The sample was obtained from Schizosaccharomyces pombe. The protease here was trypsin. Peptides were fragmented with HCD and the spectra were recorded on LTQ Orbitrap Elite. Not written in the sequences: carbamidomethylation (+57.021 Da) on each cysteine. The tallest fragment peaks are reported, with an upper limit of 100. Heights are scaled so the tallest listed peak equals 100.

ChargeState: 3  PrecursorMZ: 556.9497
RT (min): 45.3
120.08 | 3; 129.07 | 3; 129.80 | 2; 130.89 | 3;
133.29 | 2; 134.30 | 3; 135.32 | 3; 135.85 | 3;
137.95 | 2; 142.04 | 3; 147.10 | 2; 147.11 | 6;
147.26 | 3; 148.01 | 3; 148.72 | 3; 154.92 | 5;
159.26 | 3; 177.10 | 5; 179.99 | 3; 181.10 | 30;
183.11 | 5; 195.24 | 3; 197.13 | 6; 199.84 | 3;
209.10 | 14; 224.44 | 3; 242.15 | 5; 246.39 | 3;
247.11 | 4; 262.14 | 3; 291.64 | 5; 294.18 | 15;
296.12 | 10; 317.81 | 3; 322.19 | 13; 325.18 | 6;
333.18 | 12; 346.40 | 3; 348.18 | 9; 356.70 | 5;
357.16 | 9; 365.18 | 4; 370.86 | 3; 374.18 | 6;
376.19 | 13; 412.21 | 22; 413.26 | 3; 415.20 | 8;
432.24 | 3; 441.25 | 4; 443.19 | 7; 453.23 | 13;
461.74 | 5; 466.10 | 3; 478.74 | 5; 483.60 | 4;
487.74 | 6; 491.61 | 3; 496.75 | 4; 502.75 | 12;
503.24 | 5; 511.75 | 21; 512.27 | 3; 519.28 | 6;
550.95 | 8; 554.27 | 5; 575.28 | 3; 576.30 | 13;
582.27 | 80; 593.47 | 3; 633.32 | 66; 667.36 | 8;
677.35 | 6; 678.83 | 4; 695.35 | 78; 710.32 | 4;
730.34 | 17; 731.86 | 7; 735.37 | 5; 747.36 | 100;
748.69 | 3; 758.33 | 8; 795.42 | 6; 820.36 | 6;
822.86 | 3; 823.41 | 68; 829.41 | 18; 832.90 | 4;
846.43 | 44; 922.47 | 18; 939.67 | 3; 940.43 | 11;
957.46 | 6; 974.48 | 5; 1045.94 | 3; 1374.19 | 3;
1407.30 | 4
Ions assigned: y1 at 147.11 | y2 at 262.14 | y3 at 333.18 | y4 at 432.24 | y5 at 519.28 | y6 at 576.30 | y7 at 633.32 | y8 at 747.36 | y8^2+ at 374.18 | y9 at 846.43 | y10 at 974.48 | y10^2+ at 487.74 | b2 at 209.10 | b3 at 322.19 | b4 at 453.23 | b5 at 582.27 | b5^2+ at 291.64 | b6 at 695.35 | b6^2+ at 348.18 | b7 at 823.41 | b7^2+ at 412.21 | b8 at 922.47 | b8^2+ at 461.74 | y8-NH3 at 730.34 | y8-H2O^2+ at 365.18 | y9-NH3 at 829.41 | y9-NH3^2+ at 415.20 | y10-NH3 at 957.46 | y10-H2O^2+ at 478.74 | b6-H2O at 677.35 | a6 at 667.36 | a7 at 795.42 | precursor-H2O^3+ at 550.95 | int. IQ at 242.15
Possible identities:
- AHLMEIQVNGGSVADK, 0.99
Mods: none | Calculated mass: 1667.8301 Da | Backbone bonds with an ion: 14 of 15 | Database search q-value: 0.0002 | Measured neutral mass: 1667.827 Da